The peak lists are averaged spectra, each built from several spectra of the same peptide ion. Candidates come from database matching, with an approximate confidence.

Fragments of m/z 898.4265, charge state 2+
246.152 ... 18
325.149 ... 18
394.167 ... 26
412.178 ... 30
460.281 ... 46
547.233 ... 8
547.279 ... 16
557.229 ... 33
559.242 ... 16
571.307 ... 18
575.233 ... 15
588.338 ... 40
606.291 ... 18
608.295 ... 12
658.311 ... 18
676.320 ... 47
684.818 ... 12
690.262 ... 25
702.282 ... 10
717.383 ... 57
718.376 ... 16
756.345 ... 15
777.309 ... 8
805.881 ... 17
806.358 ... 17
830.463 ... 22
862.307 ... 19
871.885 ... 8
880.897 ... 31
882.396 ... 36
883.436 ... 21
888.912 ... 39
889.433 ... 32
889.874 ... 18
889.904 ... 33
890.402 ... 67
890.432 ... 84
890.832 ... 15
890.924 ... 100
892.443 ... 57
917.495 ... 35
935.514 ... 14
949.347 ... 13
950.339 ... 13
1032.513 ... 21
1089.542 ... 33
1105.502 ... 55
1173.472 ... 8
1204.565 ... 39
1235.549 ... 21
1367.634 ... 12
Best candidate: QGVGSYDGDSLEQTIAR (prob. 0.99)
Modified residues: none | Molecular formula: C74H118N22O30 | Monoisotopic mass: 1794.8384 Da | Matched intensity: 44% | Bond coverage: 12 of 16
Explained peaks: 246.15 [y2]; 460.28 [y4]; 588.34 [y5]; 717.38 [y6]; 830.46 [y7]; 917.50 [y8]; 1032.51 [y9]; 1089.54 [y10]; 1204.57 [y11]; 1367.63 [y12]; 756.35 [y14++]; 805.88 [y15++]; 571.31 [y5-NH3]; 325.15 [b4-NH3]; 412.18 [b5-NH3]; 575.23 [b6-NH3]; 690.26 [b7-NH3]; 862.31 [b9-NH3]; 949.35 [b10-NH3]; 889.90 [parent-NH3++]; 718.38 [y6 M+1]; 890.40 [parent-NH3++ M+1]; 950.34 [b10-NH3 M+1]

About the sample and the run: Organism: Zea mays. Fragmentation used: CID.